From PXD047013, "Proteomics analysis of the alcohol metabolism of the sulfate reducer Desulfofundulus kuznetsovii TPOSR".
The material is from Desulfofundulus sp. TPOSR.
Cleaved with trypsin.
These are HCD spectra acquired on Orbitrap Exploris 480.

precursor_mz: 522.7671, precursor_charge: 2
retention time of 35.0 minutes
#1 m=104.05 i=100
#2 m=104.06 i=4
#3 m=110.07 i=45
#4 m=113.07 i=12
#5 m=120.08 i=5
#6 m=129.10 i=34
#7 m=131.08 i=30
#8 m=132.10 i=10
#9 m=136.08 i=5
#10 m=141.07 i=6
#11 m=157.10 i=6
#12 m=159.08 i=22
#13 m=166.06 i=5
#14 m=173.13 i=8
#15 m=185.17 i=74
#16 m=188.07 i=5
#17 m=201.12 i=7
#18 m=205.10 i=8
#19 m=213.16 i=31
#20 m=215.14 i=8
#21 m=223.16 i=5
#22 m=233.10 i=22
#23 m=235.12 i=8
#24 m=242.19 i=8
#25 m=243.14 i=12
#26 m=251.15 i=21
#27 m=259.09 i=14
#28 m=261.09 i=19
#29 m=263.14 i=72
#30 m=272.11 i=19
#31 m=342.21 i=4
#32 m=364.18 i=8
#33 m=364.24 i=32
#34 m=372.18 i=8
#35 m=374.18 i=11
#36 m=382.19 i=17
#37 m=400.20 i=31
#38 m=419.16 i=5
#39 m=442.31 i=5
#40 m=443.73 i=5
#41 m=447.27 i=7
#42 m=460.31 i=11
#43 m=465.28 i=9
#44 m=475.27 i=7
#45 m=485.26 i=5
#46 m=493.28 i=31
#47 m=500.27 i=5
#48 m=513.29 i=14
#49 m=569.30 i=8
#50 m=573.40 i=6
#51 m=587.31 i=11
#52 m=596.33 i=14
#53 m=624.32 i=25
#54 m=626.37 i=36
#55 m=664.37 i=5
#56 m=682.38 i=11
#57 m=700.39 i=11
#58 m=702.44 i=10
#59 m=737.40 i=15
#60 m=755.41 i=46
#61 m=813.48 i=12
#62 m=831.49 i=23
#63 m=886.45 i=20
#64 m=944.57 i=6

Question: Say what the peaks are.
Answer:
263.14 → y2
400.20 → y3
513.29 → y4
626.37 → y5
755.41 → y6
886.45 → y7
443.73 → y7^2
159.08 → b2
419.16 → b4
382.19 → y3-H2O
737.40 → y6-H2O
141.07 → b2-H2O
272.11 → b3-H2O
131.08 → a2
205.10 → internal TM-CO
215.14 → internal EL-CO
223.16 → internal LH-CO
233.10 → internal TM
235.12 → internal HP
243.14 → internal EL
251.15 → internal LH
261.09 → internal ME
364.24 → internal LLH
374.18 → internal MEL
493.28 → internal ELLH
104.05 → Imm-M
110.07 → Imm-H
120.08 → Imm-F

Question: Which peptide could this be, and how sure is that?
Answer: GTMELLHPF (99%)

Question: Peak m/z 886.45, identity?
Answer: The ion y7 accounts for m/z 886.45: the last 7 residues (MELLHPF), charge 1+.

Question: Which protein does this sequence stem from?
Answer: Valine--tRNA ligase (valS, A0A1M6FKP0, Desulfofundulus thermosubterraneus), residues 680 to 688.